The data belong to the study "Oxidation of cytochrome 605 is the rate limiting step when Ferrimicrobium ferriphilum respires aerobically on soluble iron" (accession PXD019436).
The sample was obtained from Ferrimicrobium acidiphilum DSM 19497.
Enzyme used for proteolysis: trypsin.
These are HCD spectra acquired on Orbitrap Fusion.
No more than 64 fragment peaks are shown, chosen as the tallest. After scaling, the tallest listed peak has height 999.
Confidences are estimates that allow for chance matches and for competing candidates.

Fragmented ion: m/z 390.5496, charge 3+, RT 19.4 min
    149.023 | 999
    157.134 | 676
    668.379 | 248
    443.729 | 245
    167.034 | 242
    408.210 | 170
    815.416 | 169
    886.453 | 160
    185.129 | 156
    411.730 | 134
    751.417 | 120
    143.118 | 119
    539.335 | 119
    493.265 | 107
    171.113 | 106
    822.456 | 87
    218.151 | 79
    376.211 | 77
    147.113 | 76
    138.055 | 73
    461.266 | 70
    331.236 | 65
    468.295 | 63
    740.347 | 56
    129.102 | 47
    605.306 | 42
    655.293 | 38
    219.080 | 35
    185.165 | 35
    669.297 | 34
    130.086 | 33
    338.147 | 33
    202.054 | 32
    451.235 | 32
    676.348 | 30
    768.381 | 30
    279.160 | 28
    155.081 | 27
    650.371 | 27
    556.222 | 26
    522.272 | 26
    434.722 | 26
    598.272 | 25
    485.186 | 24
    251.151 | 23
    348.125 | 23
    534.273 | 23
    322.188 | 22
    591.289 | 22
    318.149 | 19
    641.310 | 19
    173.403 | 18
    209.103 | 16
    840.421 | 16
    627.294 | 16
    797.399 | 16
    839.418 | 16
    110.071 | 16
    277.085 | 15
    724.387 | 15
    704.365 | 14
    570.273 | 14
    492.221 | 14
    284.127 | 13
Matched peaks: 110.071 imm H, 129.102 y1-H2O, 130.086 y1-NH3, 143.118 internal VA-CO, 147.113 y1, 157.134 a2, 171.113 internal VA, 185.129 b2, 209.103 internal AH, 218.151 y2, 219.080 internal AM(+15.99), 251.151 internal HL, 277.085 internal M(+15.99)E, 318.149 internal VAM(+15.99), 322.188 internal AHL, 331.236 y3, 338.147 internal EAH, 348.125 internal AM(+15.99)E, 376.211 y7-CH4SO^2, 408.210 y7^2, 411.730 y8-CH4SO^2, 434.722 y8-H2O^2, 443.729 y8^2, 451.235 internal EAHL, 461.266 y9-CH4SO^2, 468.295 y4, 485.186 internal M(+15.99)EAH, 493.265 y9^2, 539.335 y5, 650.371 y6-H2O, 668.379 y6, 751.417 y7-CH4SO, 797.399 y7-H2O, 815.416 y7, 822.456 y8-CH4SO, 839.418 b8, 840.421 b8 isotope, 886.453 y8
Proposed peptide: AIVAM(+15.99)EAHLAK
Reliability: 0.99
Chemical formula: C51H88N14O15S; Calculated mass: 1168.6274 Da; Mass error: -0.4 ppm; Matched intensity: 65%; Species: Ferrimicrobium acidiphilum; Observed mass: 1168.627 Da; Order not shown by the fragments: A1-I2